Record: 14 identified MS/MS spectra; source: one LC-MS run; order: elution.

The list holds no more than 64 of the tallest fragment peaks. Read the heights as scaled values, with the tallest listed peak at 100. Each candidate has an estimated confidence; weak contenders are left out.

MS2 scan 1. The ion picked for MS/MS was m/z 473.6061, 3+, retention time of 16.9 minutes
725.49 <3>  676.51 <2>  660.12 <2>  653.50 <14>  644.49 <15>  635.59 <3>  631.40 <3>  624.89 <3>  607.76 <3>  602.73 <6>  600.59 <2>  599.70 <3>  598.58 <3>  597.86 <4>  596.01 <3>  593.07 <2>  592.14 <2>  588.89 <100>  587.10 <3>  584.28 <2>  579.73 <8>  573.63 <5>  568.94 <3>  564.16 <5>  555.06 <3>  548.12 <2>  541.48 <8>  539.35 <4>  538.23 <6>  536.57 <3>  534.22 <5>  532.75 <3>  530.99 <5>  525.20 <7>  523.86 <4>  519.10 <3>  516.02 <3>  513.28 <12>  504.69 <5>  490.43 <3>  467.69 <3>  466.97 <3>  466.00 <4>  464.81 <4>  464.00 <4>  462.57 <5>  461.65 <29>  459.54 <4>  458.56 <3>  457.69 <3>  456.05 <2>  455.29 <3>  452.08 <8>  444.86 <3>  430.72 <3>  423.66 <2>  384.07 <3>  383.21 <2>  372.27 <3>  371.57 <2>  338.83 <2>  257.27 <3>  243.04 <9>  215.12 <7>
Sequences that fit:
1) LETTNLAYPIRK, 0.99
Precursor error: +2.5 ppm | Cleavages seen: 3 of 11 | Precursor neutral mass: 1417.796 Da
Annotation:
588.89 → y10(2+)
644.49 → y11-18(2+)
653.50 → y11(2+)
513.28 → y4
243.04 → b2

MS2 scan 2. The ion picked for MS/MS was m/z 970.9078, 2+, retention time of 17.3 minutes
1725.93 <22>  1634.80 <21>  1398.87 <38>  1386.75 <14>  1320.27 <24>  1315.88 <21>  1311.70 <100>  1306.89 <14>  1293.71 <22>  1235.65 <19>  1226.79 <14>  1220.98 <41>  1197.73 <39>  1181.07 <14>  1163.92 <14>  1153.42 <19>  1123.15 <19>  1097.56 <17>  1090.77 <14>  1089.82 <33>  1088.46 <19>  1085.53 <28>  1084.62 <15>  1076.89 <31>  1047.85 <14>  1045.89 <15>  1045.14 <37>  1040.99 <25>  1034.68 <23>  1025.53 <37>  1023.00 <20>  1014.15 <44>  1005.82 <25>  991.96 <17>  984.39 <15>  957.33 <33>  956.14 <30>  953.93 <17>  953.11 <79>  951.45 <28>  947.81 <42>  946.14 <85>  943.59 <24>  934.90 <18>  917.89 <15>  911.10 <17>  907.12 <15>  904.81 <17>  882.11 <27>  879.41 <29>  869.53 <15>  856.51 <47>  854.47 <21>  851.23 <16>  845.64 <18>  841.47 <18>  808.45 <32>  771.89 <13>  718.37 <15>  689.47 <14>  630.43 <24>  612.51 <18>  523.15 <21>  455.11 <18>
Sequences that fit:
1) SQPETSPETGTDSSQENF, 0.90
Precursor error: +4.7 ppm | Cleavages seen: 5 of 17 | Precursor neutral mass: 1939.801 Da
Annotation:
1311.70 → y12
856.51 → b8
1398.87 → y13
808.45 → y7-18
1085.53 → y10
630.43 → b6
1725.93 → y16
612.51 → b6-18
1097.56 → b11-18
984.39 → y9
1386.75 → b14-18

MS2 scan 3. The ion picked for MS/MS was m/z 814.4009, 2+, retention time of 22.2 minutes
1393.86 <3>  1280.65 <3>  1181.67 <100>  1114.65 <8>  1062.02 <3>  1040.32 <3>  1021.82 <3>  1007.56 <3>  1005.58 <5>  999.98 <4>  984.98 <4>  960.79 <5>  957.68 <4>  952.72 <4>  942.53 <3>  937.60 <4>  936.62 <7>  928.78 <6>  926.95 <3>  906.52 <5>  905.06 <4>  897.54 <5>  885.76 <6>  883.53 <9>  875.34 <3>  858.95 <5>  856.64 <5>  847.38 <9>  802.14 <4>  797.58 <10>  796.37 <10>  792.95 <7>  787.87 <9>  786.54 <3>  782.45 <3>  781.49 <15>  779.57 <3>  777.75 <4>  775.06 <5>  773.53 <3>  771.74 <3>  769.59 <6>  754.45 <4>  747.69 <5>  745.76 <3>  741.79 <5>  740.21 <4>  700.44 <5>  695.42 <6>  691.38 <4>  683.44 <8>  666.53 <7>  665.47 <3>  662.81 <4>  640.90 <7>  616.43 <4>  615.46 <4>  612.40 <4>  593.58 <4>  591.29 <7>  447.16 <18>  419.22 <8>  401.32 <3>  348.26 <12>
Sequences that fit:
1) SM[+15.9949]IVPM[+15.9949]GVTAAEYAR, 0.90
Precursor error: +7.8 ppm | Cleavages seen: 5 of 14 | Precursor neutral mass: 1626.787 Da
Annotation:
1181.67 → y11
447.16 → b4
781.49 → y7
348.26 → b3
847.38 → b8
419.22 → a4
640.90 → y12(2+)
691.38 → b6
1393.86 → y13
782.45 → y7 13C
1280.65 → y12

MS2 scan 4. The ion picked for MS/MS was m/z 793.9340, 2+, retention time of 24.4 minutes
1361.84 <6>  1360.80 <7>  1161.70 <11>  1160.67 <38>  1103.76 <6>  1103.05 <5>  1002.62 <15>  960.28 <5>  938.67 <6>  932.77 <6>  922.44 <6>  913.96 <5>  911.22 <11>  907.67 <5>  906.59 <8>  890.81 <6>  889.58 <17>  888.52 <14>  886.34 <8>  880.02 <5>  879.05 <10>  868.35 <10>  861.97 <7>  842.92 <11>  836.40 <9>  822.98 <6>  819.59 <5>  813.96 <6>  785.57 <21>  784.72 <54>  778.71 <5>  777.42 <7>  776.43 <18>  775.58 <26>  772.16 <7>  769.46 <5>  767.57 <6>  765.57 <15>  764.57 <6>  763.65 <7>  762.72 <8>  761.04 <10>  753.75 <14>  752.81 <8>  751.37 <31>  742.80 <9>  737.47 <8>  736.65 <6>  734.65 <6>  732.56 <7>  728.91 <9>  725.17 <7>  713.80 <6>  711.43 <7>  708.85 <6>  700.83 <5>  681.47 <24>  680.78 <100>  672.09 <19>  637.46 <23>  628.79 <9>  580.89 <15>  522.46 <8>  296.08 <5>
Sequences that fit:
1) IISIGTNHAGTSFLR, 0.99
Precursor error: -2.6 ppm | Cleavages seen: 9 of 14 | Precursor neutral mass: 1585.853 Da
Annotation:
680.78 → y13(2+) or y6
784.72 → precursor-18(2+)
1160.67 → y11
751.37 → y7
681.47 → b7-18
637.46 → y12(2+)
672.09 → y13-18(2+)
889.58 → b9-18
580.89 → y11(2+)
1002.62 → y9
888.52 → y8
1161.70 → y11 13C
836.40 → b8
737.47 → y14(2+)
522.46 → y4
1360.80 → y13
1361.84 → y13 13C
1103.76 → y10
819.59 → b8-17

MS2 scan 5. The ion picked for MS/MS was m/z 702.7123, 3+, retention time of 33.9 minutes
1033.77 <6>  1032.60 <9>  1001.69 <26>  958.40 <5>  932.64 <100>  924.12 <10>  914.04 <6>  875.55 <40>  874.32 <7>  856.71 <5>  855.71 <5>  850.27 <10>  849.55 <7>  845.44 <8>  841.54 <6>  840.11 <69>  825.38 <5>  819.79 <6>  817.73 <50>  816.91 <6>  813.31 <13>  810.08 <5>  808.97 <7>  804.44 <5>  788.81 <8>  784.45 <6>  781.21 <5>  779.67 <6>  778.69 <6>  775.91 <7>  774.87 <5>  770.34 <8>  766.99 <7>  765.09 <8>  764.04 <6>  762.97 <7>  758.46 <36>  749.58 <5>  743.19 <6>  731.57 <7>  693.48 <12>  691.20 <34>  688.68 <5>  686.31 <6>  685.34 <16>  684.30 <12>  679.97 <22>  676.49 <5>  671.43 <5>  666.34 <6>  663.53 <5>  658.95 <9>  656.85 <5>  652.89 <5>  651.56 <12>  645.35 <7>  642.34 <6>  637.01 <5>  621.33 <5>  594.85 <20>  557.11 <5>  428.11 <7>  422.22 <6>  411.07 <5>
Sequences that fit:
1) NQNAYLTIRPQINEYLR, 0.98
Precursor error: +6.3 ppm | Cleavages seen: 7 of 16 | Precursor neutral mass: 2105.115 Da
Annotation:
932.64 → y15(2+)
840.11 → y13(2+)
875.55 → y14(2+)
758.46 → y12(2+)
594.85 → y9(2+)
651.56 → y10(2+)
1032.60 → y8
428.11 → b4
1033.77 → y8 13C

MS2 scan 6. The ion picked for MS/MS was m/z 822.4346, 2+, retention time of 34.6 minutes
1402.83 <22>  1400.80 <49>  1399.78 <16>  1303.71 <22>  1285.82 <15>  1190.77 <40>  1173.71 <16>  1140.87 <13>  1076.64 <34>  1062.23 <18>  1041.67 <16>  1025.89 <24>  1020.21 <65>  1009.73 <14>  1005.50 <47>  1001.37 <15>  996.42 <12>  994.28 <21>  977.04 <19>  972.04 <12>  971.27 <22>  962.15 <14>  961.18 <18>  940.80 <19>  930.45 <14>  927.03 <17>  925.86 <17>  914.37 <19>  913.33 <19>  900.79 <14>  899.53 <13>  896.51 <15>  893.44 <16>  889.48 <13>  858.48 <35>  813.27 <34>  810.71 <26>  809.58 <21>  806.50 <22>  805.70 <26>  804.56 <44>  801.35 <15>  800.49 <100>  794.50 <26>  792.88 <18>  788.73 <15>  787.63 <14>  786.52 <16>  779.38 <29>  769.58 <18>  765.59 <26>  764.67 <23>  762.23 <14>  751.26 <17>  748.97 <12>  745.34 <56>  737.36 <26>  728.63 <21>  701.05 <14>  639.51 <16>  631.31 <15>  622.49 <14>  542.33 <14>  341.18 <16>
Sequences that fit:
1) LQVINAFINSGQDPK, 0.90
Precursor error: -8.0 ppm | Cleavages seen: 10 of 14 | Precursor neutral mass: 1642.855 Da
Annotation:
745.34 → y7
1400.80 → b13
1005.50 → y9
1190.77 → y11
858.48 → y8
813.27 → precursor-18(2+)
1076.64 → y10
1303.71 → y12
1402.83 → y13
786.52 → b7
639.51 → b6
341.18 → b3 or y3-18
631.31 → y6
1285.82 → b12
622.49 → b6-17
899.53 → b8

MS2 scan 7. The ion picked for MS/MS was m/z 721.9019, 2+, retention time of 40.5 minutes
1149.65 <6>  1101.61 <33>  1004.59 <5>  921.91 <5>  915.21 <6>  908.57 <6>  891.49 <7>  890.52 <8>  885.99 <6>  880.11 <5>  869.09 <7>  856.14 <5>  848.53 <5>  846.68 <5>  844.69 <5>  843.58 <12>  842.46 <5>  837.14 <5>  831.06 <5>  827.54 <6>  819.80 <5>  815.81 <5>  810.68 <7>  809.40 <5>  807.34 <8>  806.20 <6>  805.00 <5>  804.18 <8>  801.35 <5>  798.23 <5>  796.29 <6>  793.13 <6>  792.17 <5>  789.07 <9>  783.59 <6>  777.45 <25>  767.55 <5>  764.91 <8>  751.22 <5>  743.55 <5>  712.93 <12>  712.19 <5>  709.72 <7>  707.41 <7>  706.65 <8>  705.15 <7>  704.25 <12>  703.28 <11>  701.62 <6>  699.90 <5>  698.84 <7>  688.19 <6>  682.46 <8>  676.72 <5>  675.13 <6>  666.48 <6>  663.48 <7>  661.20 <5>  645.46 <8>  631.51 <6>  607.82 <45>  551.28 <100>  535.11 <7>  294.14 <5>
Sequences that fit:
1) IDLPNINQQIFK, 0.99
Precursor error: -2.5 ppm | Cleavages seen: 8 of 11 | Precursor neutral mass: 1441.789 Da
Annotation:
551.28 → y9(2+)
607.82 → y10(2+)
1101.61 → y9
777.45 → y6
712.93 → precursor-18(2+)
890.52 → y7
645.46 → y5-18
663.48 → y5
666.48 → b6
908.57 → b8
1149.65 → b10
1004.59 → y8
294.14 → y2

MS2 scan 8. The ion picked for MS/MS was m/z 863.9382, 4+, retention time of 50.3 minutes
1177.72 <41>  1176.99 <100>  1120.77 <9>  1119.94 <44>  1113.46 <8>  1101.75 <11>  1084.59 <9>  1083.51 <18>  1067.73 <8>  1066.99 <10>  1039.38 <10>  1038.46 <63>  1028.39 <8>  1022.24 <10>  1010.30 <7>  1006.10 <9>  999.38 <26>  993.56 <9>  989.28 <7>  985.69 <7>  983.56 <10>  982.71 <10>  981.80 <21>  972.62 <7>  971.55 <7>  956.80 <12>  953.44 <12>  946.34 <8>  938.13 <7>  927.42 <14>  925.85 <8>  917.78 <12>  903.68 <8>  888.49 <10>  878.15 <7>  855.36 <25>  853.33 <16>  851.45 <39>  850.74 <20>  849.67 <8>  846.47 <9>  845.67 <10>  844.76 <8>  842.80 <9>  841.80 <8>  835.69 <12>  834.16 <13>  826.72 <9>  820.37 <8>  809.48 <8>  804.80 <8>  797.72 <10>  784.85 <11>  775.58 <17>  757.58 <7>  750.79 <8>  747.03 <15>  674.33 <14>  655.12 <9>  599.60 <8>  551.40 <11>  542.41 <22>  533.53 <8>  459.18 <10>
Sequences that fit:
1) FDQLRGQNEVEKFLEQLYNPTQTSQSPQK, 0.90
Precursor error: +6.6 ppm | Cleavages seen: 10 of 28 | Precursor neutral mass: 3451.724 Da
Annotation:
1176.99 → b19(2+)
1038.46 → b17(2+)
1119.94 → b18(2+)
981.80 → b16(2+)
775.58 → y7
853.33 → b14(2+)
674.33 → y6
917.78 → b15(2+)
1101.75 → y10
845.67 → b7
903.68 → y8
757.58 → y7-18
972.62 → b16-18(2+)

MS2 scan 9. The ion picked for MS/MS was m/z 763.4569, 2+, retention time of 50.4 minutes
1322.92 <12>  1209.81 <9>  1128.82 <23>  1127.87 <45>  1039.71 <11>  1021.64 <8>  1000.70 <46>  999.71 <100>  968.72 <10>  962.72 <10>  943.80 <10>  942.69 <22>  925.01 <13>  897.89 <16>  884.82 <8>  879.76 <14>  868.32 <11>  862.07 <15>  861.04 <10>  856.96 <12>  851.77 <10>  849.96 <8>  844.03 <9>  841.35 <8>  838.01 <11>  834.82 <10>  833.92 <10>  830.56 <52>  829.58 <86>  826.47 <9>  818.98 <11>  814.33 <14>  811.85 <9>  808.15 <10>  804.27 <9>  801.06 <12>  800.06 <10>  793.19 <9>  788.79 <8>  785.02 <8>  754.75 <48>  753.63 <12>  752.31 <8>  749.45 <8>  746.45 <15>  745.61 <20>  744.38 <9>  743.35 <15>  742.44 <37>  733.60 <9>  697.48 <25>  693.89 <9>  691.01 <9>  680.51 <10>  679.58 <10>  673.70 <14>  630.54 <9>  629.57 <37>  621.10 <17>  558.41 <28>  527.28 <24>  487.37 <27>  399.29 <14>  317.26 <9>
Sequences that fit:
1) VGELQGLSLAAGLLGK, 0.99
Precursor error: +7.7 ppm | Cleavages seen: 11 of 15 | Precursor neutral mass: 1524.899 Da
Annotation:
999.71 → y11
829.58 → y9
830.56 → y9 13C
754.75 → precursor-18(2+)
1000.70 → y11 13C
1127.87 → y12
742.44 → y8
629.57 → y7
558.41 → y6
487.37 → y5
697.48 → b7
527.28 → b5
1128.82 → y12 13C
942.69 → y10
621.10 → y13(2+)
743.35 → y8 13C
399.29 → b4
1322.92 → b14
1039.71 → b11
968.72 → b10
943.80 → y10 13C
317.26 → y3
630.54 → y7 13C
1209.81 → b13
1021.64 → b11-18

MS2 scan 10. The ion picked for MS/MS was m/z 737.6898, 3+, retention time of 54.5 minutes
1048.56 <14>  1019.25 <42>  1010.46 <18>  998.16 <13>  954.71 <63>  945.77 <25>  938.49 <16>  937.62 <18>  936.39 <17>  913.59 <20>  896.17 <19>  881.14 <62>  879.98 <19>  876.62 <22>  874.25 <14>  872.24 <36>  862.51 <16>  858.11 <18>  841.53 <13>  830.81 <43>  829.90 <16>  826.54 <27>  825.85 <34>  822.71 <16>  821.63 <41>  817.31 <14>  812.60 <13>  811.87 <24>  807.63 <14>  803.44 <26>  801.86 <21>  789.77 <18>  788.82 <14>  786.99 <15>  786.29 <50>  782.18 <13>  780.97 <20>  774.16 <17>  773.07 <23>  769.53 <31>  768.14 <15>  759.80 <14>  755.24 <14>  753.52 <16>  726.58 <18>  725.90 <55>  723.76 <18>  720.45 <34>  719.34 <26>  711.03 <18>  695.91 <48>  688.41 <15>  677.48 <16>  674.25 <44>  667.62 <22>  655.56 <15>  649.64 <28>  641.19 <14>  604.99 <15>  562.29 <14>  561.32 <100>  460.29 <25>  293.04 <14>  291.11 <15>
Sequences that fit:
1) SSEFTDFVSKFDFLTNNGR, 0.99
Precursor error: +8.8 ppm | Cleavages seen: 10 of 18 | Precursor neutral mass: 2210.048 Da
Annotation:
561.32 → y5
954.71 → y16(2+)
881.14 → y15(2+)
695.91 → b12(2+)
674.25 → y6
830.81 → y14(2+)
1019.25 → y17(2+) or b18(2+)
821.63 → y7
825.85 → b14(2+)
769.53 → b13(2+)
803.44 → y7-18
460.29 → y4
773.07 → y13(2+)
876.62 → b15(2+)
913.59 → b8
936.39 → y8
822.71 → y7 13C
562.29 → y5 13C

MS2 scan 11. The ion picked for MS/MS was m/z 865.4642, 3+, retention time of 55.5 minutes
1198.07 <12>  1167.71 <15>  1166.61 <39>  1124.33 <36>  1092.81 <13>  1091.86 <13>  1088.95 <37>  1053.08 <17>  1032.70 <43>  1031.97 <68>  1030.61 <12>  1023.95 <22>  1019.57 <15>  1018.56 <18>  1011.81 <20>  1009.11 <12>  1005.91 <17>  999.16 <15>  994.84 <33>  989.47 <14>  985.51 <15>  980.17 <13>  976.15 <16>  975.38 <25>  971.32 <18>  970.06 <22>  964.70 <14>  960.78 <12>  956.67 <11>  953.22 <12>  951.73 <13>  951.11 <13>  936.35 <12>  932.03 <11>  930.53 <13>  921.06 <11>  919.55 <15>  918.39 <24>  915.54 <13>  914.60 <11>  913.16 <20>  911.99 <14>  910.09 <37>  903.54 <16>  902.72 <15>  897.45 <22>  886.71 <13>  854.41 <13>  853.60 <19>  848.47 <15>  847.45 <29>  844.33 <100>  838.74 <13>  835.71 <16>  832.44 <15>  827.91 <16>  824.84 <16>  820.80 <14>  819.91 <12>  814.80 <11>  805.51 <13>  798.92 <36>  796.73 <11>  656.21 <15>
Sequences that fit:
1) AEM[+15.9949]AIIDNLLKTVFGDNSTEKLR, 0.90
Precursor error: +11.0 ppm | Cleavages seen: 6 of 22 | Precursor neutral mass: 2593.371 Da
Annotation:
1031.97 → y18(2+)
1166.61 → y10
1088.95 → y19(2+)
798.92 → y21(3+)
1124.33 → y20(2+)
847.45 → y7
1167.71 → y10 13C
848.47 → y7 13C

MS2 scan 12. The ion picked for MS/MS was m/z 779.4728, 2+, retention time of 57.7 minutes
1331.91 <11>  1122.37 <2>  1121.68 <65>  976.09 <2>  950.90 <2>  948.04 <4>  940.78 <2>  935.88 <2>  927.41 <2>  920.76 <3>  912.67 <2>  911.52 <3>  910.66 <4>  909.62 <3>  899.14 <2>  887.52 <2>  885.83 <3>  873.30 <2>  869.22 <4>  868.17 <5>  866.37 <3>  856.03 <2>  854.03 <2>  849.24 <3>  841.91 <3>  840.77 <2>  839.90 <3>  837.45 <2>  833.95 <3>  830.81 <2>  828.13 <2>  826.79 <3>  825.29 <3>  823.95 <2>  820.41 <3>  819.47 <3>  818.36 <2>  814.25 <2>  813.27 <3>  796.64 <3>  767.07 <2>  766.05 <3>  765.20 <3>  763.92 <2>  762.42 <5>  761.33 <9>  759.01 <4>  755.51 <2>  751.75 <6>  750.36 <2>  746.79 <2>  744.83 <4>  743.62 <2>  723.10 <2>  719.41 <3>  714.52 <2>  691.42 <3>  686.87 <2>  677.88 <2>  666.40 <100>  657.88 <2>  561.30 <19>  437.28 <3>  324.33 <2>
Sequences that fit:
1) LIPIPDLPLYYLK, 0.99
Precursor error: +5.9 ppm | Cleavages seen: 5 of 12 | Precursor neutral mass: 1556.931 Da
Annotation:
666.40 → y11(2+)
1121.68 → y9
561.30 → y9(2+)
1331.91 → y11
796.64 → y6
437.28 → b4
909.62 → y7
324.33 → b3

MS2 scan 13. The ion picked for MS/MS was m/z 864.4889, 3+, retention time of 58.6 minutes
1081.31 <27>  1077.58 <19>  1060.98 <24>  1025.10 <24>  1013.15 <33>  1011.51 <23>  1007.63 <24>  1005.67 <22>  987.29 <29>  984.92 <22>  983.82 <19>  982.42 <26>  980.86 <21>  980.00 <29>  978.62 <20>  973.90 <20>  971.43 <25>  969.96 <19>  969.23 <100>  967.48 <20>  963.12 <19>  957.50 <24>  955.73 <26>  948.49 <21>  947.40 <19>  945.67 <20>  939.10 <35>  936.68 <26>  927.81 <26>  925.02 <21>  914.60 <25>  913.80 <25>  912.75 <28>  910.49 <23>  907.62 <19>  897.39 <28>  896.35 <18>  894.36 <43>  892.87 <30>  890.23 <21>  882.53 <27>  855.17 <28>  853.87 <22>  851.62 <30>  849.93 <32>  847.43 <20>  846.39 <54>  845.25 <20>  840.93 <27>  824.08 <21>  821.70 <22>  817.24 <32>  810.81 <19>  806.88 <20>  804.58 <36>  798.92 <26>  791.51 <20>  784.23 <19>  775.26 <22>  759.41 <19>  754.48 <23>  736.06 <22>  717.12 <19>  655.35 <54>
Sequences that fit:
1) AAPIAVGSQVINTLNFLQVPVGPSAK, 0.90
Precursor error: -1.3 ppm | Cleavages seen: 8 of 25 | Precursor neutral mass: 2590.445 Da
Annotation:
969.23 → b19(2+)
655.35 → y7
894.36 → b10
849.93 → y16(2+)
882.53 → y9
798.92 → b16(2+)
1007.63 → b11
754.48 → y8
736.06 → y14(2+)
963.12 → y18(2+)

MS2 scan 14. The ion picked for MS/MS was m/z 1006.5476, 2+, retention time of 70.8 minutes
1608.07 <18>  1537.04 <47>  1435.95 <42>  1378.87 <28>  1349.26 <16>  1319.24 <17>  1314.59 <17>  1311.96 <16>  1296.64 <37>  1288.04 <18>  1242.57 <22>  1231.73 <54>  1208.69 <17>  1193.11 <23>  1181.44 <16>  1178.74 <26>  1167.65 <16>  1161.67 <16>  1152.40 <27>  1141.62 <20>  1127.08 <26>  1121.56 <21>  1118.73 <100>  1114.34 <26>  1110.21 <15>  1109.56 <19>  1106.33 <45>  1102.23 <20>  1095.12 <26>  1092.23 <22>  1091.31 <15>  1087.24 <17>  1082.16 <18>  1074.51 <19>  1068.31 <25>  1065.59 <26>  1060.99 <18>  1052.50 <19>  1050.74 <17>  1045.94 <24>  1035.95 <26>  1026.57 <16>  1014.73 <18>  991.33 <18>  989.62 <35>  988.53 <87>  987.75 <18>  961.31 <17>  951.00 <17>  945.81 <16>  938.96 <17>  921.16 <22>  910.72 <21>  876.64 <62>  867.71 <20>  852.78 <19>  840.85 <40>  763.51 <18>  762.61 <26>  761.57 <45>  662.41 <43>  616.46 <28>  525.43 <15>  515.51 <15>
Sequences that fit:
1) SFGLATGFLIEDVFLLNR, 0.99
Precursor error: +1.4 ppm | Cleavages seen: 10 of 17 | Precursor neutral mass: 2011.081 Da
Annotation:
1118.73 → y9
876.64 → y7
1231.73 → y10
1537.04 → y13
761.57 → y6
662.41 → y5
1435.95 → y12
616.46 → b7-18 or y10(2+)
1378.87 → y11
762.61 → y6 13C
1608.07 → y14
515.51 → y4

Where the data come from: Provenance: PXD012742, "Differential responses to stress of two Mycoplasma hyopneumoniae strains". Species listed for the study: Mesomycoplasma hyopneumoniae J and Mesomycoplasma hyopneumoniae 7448. Experimental condition: strain: 7448; treatment: control (no stress). The digestion used trypsin. The peptide ions were fragmented by CID; the mass spectrometer was LTQ Orbitrap Elite. The fragment scans are low resolution (about ±0.5 m/z).